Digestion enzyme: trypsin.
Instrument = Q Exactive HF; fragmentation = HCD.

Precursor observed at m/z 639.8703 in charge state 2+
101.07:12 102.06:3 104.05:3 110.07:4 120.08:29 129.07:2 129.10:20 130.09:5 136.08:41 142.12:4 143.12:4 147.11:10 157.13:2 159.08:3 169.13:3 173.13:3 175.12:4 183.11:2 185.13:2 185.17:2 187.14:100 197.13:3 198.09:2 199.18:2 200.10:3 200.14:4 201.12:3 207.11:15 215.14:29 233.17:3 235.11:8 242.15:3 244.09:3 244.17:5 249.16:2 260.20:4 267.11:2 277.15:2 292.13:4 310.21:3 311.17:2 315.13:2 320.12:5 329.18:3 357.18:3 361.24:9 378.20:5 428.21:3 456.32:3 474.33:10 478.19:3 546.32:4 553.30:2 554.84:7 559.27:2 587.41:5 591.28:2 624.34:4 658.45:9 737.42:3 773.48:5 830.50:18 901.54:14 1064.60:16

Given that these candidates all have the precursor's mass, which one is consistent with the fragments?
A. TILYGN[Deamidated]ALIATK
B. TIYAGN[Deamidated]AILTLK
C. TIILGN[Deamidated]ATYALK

Selected: B, TIYAGN[Deamidated]AILTLK. The b and y ion matches total 3 for A, 12 for B and 4 for C.

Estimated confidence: 99%
Marked peaks: 147.11 y1, 260.20 y2, 361.24 y3, 474.33 y4, 587.41 y5, 658.45 y6, 773.48 y7, 830.50 y8, 901.54 y9, 1064.60 y10, 215.14 b2, 378.20 b3, 129.10 y1-18, 130.09 y1-17, 456.32 y4-18, 197.13 b2-18, 187.14 a2, 101.07 internal AG-28, 129.07 internal AG, 157.13 internal AI-28, 185.13 internal AI, 207.11 internal YA-28, 235.11 internal YA, 244.09 internal AGN[Deamidated], 249.16 internal IY-28, 277.15 internal IY, 292.13 internal YAG, 315.13 internal AGN[Deamidated]A, 357.18 internal GN[Deamidated]AI, 136.08 imm Y